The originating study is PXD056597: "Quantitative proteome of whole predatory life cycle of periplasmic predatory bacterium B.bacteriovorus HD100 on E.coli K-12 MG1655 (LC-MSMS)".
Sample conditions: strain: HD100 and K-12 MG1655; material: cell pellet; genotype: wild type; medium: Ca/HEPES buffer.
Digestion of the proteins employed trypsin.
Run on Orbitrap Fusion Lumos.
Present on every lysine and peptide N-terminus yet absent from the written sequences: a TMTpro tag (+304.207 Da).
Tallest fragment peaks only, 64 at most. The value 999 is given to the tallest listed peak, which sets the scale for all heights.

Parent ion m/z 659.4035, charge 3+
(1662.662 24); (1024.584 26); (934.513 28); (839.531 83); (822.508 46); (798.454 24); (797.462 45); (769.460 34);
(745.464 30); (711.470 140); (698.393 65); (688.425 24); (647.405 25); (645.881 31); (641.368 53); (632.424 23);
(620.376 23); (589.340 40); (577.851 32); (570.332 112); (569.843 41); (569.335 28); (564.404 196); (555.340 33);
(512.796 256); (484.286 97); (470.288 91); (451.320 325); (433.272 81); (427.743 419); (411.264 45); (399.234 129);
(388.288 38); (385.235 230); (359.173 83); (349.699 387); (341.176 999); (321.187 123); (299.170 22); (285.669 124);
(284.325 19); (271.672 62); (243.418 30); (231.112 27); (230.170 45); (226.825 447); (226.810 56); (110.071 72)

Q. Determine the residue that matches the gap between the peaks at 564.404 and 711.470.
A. Subtraction gives 147.066, which matches the residue mass of phenylalanine (F) (147.068).

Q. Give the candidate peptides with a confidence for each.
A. GAHAGVGLGIQFLK (prob. 99%)

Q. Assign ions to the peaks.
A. 427.743 -> b7(2+) | 349.699 -> b5(2+) | 451.320 -> y1 | 512.796 -> b9(2+) | 564.404 -> y2 | 711.470 -> y3 | 399.234 -> b6(2+) | 285.669 -> b3(2+) | 321.187 -> b4(2+) | 570.332 -> b3 | 484.286 -> b8(2+) | 839.531 -> y4 | 433.272 -> b2 | 110.071 -> H immonium | 698.393 -> b5 | 641.368 -> b4 | 822.508 -> y4-17 | 797.462 -> b6 | 769.460 -> a6 | 569.335 -> b10(2+) | 1024.584 -> b9 | 299.170 -> internal GIQ

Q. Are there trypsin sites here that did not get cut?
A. No missed cleavages.